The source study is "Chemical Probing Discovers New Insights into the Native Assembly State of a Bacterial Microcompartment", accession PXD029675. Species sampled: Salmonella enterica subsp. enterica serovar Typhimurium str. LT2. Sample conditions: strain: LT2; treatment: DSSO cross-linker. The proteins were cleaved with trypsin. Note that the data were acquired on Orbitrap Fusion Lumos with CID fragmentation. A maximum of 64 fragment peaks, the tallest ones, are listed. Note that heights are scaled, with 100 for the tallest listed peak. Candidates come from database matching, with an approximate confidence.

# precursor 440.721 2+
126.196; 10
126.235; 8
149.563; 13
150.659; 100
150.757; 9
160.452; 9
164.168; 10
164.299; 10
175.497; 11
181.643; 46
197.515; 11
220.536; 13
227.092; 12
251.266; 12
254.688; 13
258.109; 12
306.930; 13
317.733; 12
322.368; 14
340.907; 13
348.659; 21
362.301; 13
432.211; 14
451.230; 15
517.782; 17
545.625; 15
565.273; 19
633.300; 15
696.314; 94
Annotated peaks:
m/z 451.230: y3
m/z 565.273: y4
m/z 696.314: y5
m/z 348.659: y5++
m/z 432.211: parent-NH3++
Suggested sequence: LAMNFER
Chance of being right: 95%
Also possible: none in contention
Formula: C38H61N11O11S
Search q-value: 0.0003